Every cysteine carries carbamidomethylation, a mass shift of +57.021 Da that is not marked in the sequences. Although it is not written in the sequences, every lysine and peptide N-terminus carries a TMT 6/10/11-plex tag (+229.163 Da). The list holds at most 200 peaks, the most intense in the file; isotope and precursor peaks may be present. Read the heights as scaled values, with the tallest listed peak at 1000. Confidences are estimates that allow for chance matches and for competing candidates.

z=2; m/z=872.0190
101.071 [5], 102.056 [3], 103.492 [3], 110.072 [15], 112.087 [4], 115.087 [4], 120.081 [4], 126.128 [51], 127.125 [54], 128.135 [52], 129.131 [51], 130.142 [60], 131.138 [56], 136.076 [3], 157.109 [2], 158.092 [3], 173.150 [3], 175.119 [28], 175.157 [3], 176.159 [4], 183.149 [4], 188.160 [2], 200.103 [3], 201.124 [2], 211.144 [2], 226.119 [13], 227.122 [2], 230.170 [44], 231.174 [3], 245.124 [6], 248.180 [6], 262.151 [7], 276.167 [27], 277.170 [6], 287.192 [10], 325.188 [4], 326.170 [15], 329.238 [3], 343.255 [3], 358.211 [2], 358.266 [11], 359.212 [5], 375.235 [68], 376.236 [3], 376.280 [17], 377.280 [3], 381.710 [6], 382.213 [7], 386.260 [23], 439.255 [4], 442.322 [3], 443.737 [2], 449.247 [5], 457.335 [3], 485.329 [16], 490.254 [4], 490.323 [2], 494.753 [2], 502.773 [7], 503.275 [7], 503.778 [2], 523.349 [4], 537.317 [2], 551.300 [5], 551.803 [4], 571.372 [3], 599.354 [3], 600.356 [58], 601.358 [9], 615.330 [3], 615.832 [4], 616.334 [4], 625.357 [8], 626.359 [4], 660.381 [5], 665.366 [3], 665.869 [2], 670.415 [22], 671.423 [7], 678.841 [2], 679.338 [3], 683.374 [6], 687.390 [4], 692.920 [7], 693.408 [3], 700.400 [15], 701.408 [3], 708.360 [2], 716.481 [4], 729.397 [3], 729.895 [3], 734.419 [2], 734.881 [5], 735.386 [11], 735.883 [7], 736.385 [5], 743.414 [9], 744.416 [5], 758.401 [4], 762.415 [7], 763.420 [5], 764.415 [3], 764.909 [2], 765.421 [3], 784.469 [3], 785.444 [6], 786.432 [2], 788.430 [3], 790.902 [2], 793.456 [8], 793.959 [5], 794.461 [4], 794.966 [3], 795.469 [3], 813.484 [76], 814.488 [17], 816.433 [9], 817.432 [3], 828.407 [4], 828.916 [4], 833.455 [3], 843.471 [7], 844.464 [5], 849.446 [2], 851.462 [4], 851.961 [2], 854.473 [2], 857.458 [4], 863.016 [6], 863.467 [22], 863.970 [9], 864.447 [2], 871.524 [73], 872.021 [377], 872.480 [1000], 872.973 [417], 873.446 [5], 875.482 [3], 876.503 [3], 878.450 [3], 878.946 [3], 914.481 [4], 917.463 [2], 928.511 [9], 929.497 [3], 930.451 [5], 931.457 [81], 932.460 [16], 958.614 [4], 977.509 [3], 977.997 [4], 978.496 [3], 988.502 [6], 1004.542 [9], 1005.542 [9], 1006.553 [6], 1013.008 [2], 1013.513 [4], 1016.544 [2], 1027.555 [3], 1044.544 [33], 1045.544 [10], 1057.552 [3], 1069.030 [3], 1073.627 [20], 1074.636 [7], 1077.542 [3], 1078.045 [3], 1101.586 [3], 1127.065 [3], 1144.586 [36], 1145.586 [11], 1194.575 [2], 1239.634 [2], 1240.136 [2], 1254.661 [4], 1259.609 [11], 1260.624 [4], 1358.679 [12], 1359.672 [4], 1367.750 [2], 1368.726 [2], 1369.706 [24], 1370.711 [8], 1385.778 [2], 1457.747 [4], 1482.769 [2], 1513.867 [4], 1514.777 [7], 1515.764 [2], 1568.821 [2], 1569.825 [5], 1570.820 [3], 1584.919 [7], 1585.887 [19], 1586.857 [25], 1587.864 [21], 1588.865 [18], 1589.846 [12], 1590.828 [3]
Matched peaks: 102.056 (imm. E), 120.081 (imm. F), 126.128 (reporter ion), 127.125 (reporter ion), 128.135 (reporter ion), 129.131 (reporter ion), 130.142 (reporter ion), 131.138 (reporter ion), 230.170 (tag ion), 231.174 (tag ion iso1), 358.266 (y1-18), 359.212 (b1), 376.280 (y1), 377.280 (y1 iso1), 523.349 (y2), 537.317 (b5^2+), 670.415 (y3), 671.423 (y3 iso1), 692.920 (y7^2+), 716.481 (b2), 785.444 (y4), 863.016 (p-18^2+), 872.021 (p^2+), 914.481 (y5), 958.614 (b4), 1027.555 (y6), 1073.627 (b5), 1074.636 (b5 iso1), 1367.750 (b7)
Assignment: EKLEDFFK - 0.90
Modifications: only the fixed ones | Elemental formula: C74[13C]12H134N13[15N]3O21 | Monoisotopic mass: 1742.0223 Da | Matched intensity: 24% | Bond coverage: 7 of 7 | Organism: Rattus norvegicus | Observed mass: 1742.023 Da | Order not shown by the fragments: none

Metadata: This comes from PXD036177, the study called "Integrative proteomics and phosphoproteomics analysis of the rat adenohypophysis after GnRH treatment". Organism(s): Rattus norvegicus. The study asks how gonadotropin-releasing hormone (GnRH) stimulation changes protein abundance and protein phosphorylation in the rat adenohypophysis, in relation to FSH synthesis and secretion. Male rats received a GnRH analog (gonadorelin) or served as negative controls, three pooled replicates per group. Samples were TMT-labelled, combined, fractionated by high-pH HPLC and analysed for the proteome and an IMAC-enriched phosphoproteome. Recorded for this sample: material: adenohypophysis; multiplexed conditions: negative control and GnRH (gonadorelin) treated. Proteolytic enzyme: trypsin. MS instrument: Q Exactive HF | fragmentation: HCD.